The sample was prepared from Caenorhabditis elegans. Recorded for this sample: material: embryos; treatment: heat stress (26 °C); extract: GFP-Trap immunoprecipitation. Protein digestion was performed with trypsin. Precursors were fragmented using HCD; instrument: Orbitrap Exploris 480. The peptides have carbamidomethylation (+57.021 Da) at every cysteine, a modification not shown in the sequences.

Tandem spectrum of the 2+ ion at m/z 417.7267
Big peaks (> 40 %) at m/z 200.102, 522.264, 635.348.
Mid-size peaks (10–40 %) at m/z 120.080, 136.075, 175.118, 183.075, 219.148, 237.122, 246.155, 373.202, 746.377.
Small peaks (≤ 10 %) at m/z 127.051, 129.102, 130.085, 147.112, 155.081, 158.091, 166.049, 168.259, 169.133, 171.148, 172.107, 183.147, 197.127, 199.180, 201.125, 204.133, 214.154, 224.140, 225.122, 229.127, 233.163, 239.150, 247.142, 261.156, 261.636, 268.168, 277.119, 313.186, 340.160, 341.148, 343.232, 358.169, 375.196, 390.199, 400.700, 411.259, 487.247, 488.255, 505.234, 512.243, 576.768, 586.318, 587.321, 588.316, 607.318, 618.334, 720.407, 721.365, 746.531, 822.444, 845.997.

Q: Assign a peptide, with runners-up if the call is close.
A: AQIFEAR [almost certain, 98%]

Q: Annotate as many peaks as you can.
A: 175.118 (y1); 246.155 (y2); 375.196 (y3); 522.264 (y4); 261.636 (y4^2); 635.348 (y5); 200.102 (b2); 313.186 (b3); 158.091 (y1-NH3); 229.127 (y2-NH3); 358.169 (y3-NH3); 505.234 (y4-NH3); 746.377 (y6-NH3); 373.202 (y6-H2O^2); 183.075 (b2-NH3); 172.107 (a2); 233.163 (internal-IF-CO); 261.156 (internal-IF); 277.119 (internal-FE); 390.199 (internal-IFE); 120.080 (immonium F)